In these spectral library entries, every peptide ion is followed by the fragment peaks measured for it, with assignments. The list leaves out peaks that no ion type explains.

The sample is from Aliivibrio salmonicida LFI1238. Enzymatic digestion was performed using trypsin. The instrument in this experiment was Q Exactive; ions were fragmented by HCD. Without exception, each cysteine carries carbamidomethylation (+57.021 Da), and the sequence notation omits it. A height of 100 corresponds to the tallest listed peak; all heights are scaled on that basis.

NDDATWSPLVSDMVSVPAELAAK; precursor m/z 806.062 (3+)
169.10 13 PA internal;
183.15 15 PL-CO internal;
185.16 17 LV-CO internal;
187.11 7 VS internal;
197.13 6 VP internal;
201.12 9 y2-NH3;
211.14 19 PL internal;
213.16 10 LV internal;
215.14 7 EL-CO internal;
218.15 8 y2;
230.08 21 b2;
243.13 7 EL internal;
289.19 11 y3;
298.14 33 PAE internal;
298.18 12 SPL internal;
302.13 6 VSD internal;
310.21 9 PLV internal;
334.11 5 SDM internal;
345.10 16 b3;
350.20 16 y7++;
397.24 11 SPLV internal;
402.27 15 y4;
411.22 21 PAEL internal;
416.14 9 b4;
482.26 18 PAELA internal;
499.18 9 b5-H2O;
512.27 14 PLVSD internal;
517.19 8 b5;
531.31 6 y5;
553.30 12 PAELAA internal;
685.26 9 b6-H2O;
699.40 100 y7;
772.29 11 b7-H2O;
790.30 8 b7;
798.47 17 y8;
885.50 58 y9;
984.57 18 y10;
1000.44 8 b9;
1115.61 5 y11;
1317.67 8 y13
Estimated confidence: 0.99